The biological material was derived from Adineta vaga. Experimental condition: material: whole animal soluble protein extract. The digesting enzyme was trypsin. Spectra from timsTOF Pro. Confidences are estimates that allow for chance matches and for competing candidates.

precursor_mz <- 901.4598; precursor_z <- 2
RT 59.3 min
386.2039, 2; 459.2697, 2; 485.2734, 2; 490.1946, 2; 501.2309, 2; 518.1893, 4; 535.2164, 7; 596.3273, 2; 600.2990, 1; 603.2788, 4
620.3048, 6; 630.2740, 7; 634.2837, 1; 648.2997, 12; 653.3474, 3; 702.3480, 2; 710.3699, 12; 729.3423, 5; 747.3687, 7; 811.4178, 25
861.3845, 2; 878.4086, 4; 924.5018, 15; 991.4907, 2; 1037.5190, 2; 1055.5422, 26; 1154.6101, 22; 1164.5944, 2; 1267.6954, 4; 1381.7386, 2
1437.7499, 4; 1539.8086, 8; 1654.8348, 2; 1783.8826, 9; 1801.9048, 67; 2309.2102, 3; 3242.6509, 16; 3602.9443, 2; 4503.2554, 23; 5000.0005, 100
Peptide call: FDTGNIVMITGGHNLGR
How sure: 0.99
Modified residues: none
Formula: C77H124N24O24S
Calculated monoisotopic mass: 1800.8941 Da
Precursor mass error: +6.1 ppm
Matched intensity: 57%
Backbone bonds with an ion: 13 of 16
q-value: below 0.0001
Measured neutral mass: 1800.905 Da
Order taken from the database: T3-G4, L15-R17
Marked peaks: 1801.9048: prec+ | 1055.5422: y10+ | 811.4178: y8+ | 1154.6101: y11+ | 924.5018: y9+ | 710.3699: y7+ | 648.2997: b6+ | 1539.8086: y15+ | 747.3687: b7+ | 535.2164: b5+ | 620.3048: a6+ | 729.3423: b14++ | 1267.6954: y12+ | 518.1893: b5-NH3+ | 878.4086: b8+ | 653.3474: y6+ | 1381.7386: y13+ | 861.3845: b8-NH3+ | 459.2697: y4+ | 991.4907: b9+ | 596.3273: y5+ | 386.2039: TGNI internal | 1654.8348: y16+